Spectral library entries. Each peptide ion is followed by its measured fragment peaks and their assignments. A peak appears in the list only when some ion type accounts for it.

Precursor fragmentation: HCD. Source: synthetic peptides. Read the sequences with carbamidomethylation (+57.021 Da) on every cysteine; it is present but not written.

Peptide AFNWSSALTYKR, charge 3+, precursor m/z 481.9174
120.081 ... 901 "immonium F"
136.076 ... 98 "immonium Y"
159.091 ... 166 "immonium W"
175.118 ... 188 "y1"
191.118 ... 961 "a2"
219.114 ... 363 "b2"
262.117 ... 122 "internal FN"
273.134 ... 373 "internal NW-28"
301.130 ... 209 "internal NW"
376.227 ... 112 "y6^2"
419.745 ... 125 "y7^2"
463.260 ... 549 "y8^2"
466.283 ... 89 "y3"
547.792 ... 247 "y9-17^2"
556.295 ... 586 "y9^2"
567.326 ... 202 "y4"
604.811 ... 215 "y10-17^2"
613.319 ... 1000 "y10^2"
680.404 ... 118 "y5"
751.433 ... 118 "y6"
838.485 ... 242 "y7"
925.508 ... 535 "y8"
Conf.: 99%